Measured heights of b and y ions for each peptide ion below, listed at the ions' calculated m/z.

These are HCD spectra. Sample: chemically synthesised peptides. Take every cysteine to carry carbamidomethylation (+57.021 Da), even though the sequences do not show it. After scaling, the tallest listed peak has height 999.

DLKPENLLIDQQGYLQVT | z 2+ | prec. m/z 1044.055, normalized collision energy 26
120.0655 : 118 [y1]
219.1339 : 119 [y2]
229.1183 : 22 [b2]
347.1925 : 473 [y3]
357.2133 : 172 [b3]
460.2766 : 212 [y4]
583.3086 : 79 [b5]
623.3399 : 46 [y5]
640.3483 : 15 [b11++]
697.3515 : 89 [b6]
704.3776 : 58 [b12++]
732.8883 : 152 [b13++]
810.4356 : 299 [b7]
814.4199 : 477 [b14++]
870.9620 : 403 [b15++]
923.5197 : 480 [b8]
929.9991 : 55 [y16++]
934.9913 : 645 [b16++]
936.4785 : 100 [y8]
984.5255 : 999 [b17++]
986.5411 : 18 [y17++]
1036.6038 : 906 [b9]
1051.5055 : 252 [y9]
1151.6306 : 255 [b10]
1164.5895 : 92 [y10]
1277.6736 : 31 [y11]
1279.6892 : 127 [b11]
1407.7478 : 166 [b12]
1464.7693 : 61 [b13]
1627.8326 : 32 [b14]
1740.9166 : 22 [b15]

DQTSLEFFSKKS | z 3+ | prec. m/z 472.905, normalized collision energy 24
106.0499 : 30 [y1]
234.1448 : 19 [y2]
244.0928 : 280 [b2]
298.6738 : 16 [y5++]
345.1405 : 31 [b3]
362.2398 : 10 [y3]
372.2080 : 83 [y6++]
436.7292 : 69 [y7++]
449.2718 : 40 [y4]
493.2713 : 76 [y8++]
536.7873 : 265 [y9++]
587.3112 : 999 [y10++]
596.3402 : 39 [y5]
674.2991 : 9 [b6]
743.4086 : 37 [y6]
872.4512 : 19 [y7]
985.5353 : 9 [y8]

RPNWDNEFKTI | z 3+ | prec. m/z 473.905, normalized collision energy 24
132.1019 : 891 [y1]
233.1496 : 221 [y2]
254.1611 : 999 [b2]
335.1588 : 188 [b5++]
361.2445 : 284 [y3]
368.2041 : 713 [b3]
392.1803 : 120 [b6++]
456.7016 : 397 [b7++]
508.3130 : 768 [y4]
554.2834 : 375 [b4]
637.3555 : 474 [y5]
644.8071 : 232 [b10++]
669.3104 : 661 [b5]
751.3985 : 606 [y6]
783.3533 : 531 [b6]
912.3959 : 152 [b7]
1059.4642 : 112 [b8]

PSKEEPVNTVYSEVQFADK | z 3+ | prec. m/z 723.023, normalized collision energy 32
147.1128 : 195 [y1]
157.0972 : 58 [b3++]
185.0921 : 126 [b2]
262.1397 : 93 [y2]
286.1397 : 39 [b5++]
313.1870 : 123 [b3]
333.1768 : 155 [y3]
334.6661 : 64 [b6++]
384.2003 : 53 [b7++]
441.2218 : 120 [b8++]
442.2296 : 73 [b4]
480.2453 : 369 [y4]
491.7456 : 380 [b9++]
541.2798 : 99 [b10++]
543.7587 : 33 [y9++]
571.2722 : 290 [b5]
608.3038 : 205 [y5]
668.3250 : 99 [b6]
707.3723 : 262 [y6]
767.3934 : 192 [b7]
780.3831 : 39 [b14++]
836.4149 : 222 [y7]
863.4202 : 99 [y15++]
881.4363 : 109 [b8]
923.4469 : 578 [y8]
982.4840 : 146 [b9]
1081.5524 : 87 [b10]
1086.5103 : 999 [y9]
1185.5786 : 108 [y10]
1286.6263 : 41 [y11]

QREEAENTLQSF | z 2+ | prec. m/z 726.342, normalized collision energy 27
166.0863 : 367 [y1]
253.1183 : 525 [y2]
285.1670 : 38 [b2]
372.1696 : 16 [b6++]
381.1768 : 274 [y3]
414.2096 : 27 [b3]
429.1910 : 120 [b7++]
479.7149 : 663 [b8++]
494.2609 : 30 [y4]
536.2569 : 145 [b9++]
543.2521 : 117 [b4]
595.3086 : 13 [y5]
600.2862 : 135 [b10++]
614.2892 : 127 [b5]
643.8022 : 191 [b11++]
743.3318 : 258 [b6]
838.3941 : 10 [y7]
857.3748 : 256 [b7]
958.4225 : 666 [b8]
1071.5065 : 999 [b9]
1199.5651 : 464 [b10]
1286.5972 : 19 [b11]

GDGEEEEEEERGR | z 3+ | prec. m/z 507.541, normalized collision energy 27
173.0557 : 171 [b2]
230.0771 : 49 [b3]
259.1457 : 34 [y4++]
323.6670 : 29 [y5++]
359.1198 : 74 [b4]
388.1883 : 68 [y6++]
452.7096 : 209 [y7++]
517.2309 : 412 [y8++]
581.7522 : 999 [y9++]
646.2735 : 355 [y10++]
674.7842 : 650 [y11++]
732.2977 : 24 [y12++]

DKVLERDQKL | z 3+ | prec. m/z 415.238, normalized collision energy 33
132.1019 : 999 [y1]
244.1292 : 301 [b2]
260.1969 : 819 [y2]
343.1976 : 87 [b3]
388.2554 : 630 [y3]
451.2587 : 150 [y7++]
500.7929 : 162 [y8++]
503.2824 : 541 [y4]
564.8404 : 139 [y9++]
788.4261 : 203 [y6]
901.5101 : 122 [y7]

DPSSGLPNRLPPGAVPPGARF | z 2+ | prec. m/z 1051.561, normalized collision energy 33
213.0870 : 2 [b2]
300.1190 : 3 [b3]
322.1874 : 4 [y2]
387.1510 : 1 [b4]
393.2245 : 3 [y3]
444.1725 : 13 [b5]
450.2459 : 2 [y4]
533.2957 : 7 [y11++]
547.2987 : 7 [y5]
557.2566 : 18 [b6]
567.7988 : 1 [b11++]
644.3515 : 64 [y6]
644.8359 : 1 [b13++]
667.8882 : 6 [y13++]
680.3544 : 3 [b14++]
729.8886 : 2 [b15++]
743.4199 : 6 [y7]
768.3522 : 1 [b8]
773.4361 : 15 [y15++]
778.4150 : 1 [b16++]
814.4570 : 3 [y8]
829.9781 : 3 [y16++]
858.4888 : 9 [y17++]
871.4785 : 2 [y9]
902.0048 : 7 [y18++]
924.4534 : 9 [b9]
945.5209 : 12 [y19++]
968.5312 : 10 [y10]
969.0212 : 12 [b20++]
994.0472 : 999 [y20++]
1037.5375 : 10 [b10]
1065.5840 : 61 [y11]
1178.6681 : 11 [y12]